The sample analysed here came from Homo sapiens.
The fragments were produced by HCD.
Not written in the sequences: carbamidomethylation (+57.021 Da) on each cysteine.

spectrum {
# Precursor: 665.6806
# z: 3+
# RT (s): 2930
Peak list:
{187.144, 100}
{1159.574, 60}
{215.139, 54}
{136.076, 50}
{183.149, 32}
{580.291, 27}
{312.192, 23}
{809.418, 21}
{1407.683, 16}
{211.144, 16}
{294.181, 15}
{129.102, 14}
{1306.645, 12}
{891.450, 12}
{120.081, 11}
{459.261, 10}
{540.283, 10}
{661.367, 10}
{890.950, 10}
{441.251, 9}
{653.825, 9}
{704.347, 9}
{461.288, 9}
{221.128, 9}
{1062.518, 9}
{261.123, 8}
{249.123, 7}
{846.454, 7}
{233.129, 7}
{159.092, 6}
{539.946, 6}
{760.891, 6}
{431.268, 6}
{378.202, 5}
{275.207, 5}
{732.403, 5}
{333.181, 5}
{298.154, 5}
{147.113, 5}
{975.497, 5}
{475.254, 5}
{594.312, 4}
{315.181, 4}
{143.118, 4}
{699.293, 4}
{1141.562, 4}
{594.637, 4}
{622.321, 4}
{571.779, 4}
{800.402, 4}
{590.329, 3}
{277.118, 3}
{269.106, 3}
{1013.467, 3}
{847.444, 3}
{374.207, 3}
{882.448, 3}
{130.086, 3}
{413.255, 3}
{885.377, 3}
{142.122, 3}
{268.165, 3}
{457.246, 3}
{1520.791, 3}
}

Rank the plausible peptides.
TLYPITFPSENAAEWKK (99%)

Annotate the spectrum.
120.081 [immonium F], 129.102 [y1-H2O], 130.086 [y1-NH3], 136.076 [immonium Y], 147.113 [y1], 159.092 [immonium W], 183.149 [internal PI-CO], 187.144 [a2], 211.144 [internal PI], 215.139 [b2], 221.128 [internal TF-CO], 233.129 [internal YP-CO], 249.123 [internal TF], 261.123 [internal YP], 275.207 [y2], 294.181 [internal PIT-H2O], 312.192 [internal PIT], 315.181 [internal WK], 374.207 [internal LYP], 378.202 [b3], 457.246 [b4-H2O], 459.261 [internal PITF], 461.288 [y3], 475.254 [b4], 539.946 [y14+++], 540.283 [y14+++ isotope], 571.779 [y10-NH3++], 580.291 [y10++], 590.329 [y4], 653.825 [y11++], 661.367 [y5], 704.347 [y12++], 732.403 [y6], 760.891 [y13++], 809.418 [y14++], 846.454 [y7], 890.950 [y15++], 891.450 [y15++ isotope], 975.497 [y8], 1062.518 [y9], 1141.562 [y10-H2O], 1159.574 [y10], 1306.645 [y11], 1407.683 [y12]